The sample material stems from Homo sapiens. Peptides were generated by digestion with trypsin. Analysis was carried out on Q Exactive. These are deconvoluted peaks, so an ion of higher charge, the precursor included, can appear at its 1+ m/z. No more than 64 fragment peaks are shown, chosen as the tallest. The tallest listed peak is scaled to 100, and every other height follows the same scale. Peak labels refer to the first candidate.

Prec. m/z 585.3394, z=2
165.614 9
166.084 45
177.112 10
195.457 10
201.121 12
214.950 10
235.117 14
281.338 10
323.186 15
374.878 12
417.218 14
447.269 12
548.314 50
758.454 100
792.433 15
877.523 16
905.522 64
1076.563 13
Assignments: y1+ 166.084 | internal SL 201.121 | b2+ 235.117 | b6++ 323.186 | b4-H2O+ 417.218 | b5+ 548.314 | b7+ 758.454 | a8+ 877.523 | b8+ 905.522
Proposed sequence: HPSLIPLFVF
Estimated confidence: confident
Modifications: none
Calculated monoisotopic mass: 1168.6645 Da
Error: -0.2 ppm
Bonds covered: 6 of 9
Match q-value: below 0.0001
From protein: Cytochrome c oxidase subunit NDUFA4 (NDUFA4, O00483)
Observed mass: 1168.664 Da